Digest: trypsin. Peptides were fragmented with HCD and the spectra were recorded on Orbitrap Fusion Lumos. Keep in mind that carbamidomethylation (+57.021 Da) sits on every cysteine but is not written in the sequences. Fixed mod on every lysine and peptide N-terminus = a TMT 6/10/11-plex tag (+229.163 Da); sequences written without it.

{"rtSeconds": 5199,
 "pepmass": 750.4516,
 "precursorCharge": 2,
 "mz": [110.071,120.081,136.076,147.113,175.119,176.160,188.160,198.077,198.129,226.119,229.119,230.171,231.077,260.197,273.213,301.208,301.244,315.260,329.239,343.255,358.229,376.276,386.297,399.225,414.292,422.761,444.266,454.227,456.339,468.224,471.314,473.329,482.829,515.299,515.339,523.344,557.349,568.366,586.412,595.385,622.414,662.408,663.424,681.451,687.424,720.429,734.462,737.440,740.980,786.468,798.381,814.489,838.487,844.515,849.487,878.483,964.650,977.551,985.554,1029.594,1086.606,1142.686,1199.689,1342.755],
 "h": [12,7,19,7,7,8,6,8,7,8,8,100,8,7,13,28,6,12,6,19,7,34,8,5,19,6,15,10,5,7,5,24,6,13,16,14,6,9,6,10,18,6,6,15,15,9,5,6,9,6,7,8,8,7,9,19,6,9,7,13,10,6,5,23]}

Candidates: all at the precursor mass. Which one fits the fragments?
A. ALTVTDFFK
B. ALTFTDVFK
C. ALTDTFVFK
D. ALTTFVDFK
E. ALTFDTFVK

B

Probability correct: 0.90
Identified fragments:
120.081 → immonium F
230.171 → cleaved tag
273.213 → a1+
301.208 → b1+
376.276 → y1+
386.297 → a2+
414.292 → b2+
515.339 → b3+
523.344 → y2+
622.414 → y3+
662.408 → b4+
737.440 → y4+
838.487 → y5+
878.483 → b6+
977.551 → b7+
985.554 → y6+
1086.606 → y7+
1199.689 → y8+